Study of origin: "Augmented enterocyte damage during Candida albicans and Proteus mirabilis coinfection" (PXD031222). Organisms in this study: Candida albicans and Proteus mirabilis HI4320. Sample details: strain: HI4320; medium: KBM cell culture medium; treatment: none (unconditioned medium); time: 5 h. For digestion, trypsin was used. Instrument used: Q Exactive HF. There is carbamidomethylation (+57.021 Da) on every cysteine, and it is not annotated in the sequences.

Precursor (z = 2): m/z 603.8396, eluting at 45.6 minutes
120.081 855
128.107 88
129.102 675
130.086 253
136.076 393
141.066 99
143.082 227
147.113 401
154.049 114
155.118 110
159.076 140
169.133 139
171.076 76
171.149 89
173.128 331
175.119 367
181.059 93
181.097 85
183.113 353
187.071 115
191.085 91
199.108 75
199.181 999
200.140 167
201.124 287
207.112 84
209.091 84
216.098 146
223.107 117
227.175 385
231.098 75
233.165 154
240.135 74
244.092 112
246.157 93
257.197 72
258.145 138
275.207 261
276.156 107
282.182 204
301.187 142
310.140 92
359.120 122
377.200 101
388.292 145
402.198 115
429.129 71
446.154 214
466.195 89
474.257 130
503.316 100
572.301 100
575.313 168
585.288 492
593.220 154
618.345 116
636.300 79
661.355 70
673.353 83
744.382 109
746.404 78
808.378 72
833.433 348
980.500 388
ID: LLFSQDDIKK
P(correct): 99%
Other possibilities: none in contention
Monoisotopic mass: 1205.6656 Da; Mass error: -0.8 ppm; Bonds covered: 8 of 9; Protein: Probable ATP-binding protein YbiT (PMI1257, B4ETY7); Organism: Proteus mirabilis; Neutral mass: 1205.665 Da; Residues whose order the peaks leave open: none
Peak identities:
ion	m/z
a_2	199.181
imm(F)	120.081
y_1-H2O	129.102
y_1	147.113
y_8	980.500
b_2	227.175
y_7	833.433
y_2	275.207
y_1-NH3	130.086
int. SQDD	446.154
y_3	388.292
int. QDD	359.120
y_5	618.345
y_4	503.316
b_5-NH3	572.301
y_6	746.404
y_2-H2O	257.197